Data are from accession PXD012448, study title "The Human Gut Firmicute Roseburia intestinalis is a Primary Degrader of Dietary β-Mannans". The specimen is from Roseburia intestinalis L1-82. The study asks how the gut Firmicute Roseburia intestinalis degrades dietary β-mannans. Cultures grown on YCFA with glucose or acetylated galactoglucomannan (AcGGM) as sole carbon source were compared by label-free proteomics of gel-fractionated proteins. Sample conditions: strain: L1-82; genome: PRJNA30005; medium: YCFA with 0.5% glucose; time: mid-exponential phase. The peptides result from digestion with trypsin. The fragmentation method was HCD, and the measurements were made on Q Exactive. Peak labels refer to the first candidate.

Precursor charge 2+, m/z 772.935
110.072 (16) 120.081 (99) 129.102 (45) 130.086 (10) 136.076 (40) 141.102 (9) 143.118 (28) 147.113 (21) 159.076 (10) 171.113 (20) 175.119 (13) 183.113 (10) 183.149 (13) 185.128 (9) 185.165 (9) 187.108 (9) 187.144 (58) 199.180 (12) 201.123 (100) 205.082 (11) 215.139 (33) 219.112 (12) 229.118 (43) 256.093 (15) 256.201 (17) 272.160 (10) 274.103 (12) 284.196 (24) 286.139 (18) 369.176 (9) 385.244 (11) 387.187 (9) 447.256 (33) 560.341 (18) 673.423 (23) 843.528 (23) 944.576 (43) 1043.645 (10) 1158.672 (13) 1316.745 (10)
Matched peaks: 129.102: y1-H2O | 130.086: y1-NH3 | 143.118: internal LG-CO | 147.113: y1 | 159.076: internal GT | 171.113: internal LG | 201.123: a2 | 229.118: b2 | 256.093: internal GTD-H2O | 272.160: internal LGT | 274.103: internal GTD | 284.196: internal AVL | 286.139: b3 | 369.176: b4-H2O | 385.244: internal TAVL | 387.187: b4 | 447.256: y5 | 560.341: y6 | 673.423: y7 | 843.528: y9 | 944.576: y10 | 1043.645: y11 | 1158.672: y12 | 1316.745: y14
Leading candidate: DLGTDVTAVLIGSGVK (prob. 0.99)
Formula: C67H117N17O24
Matched intensity: 60%
Bonds covered: 10 of 15
Organism: Roseburia intestinalis
Neutral mass: 1543.855 Da
Residues the ladder does not order: D1-L2, A8-V9, G12-V15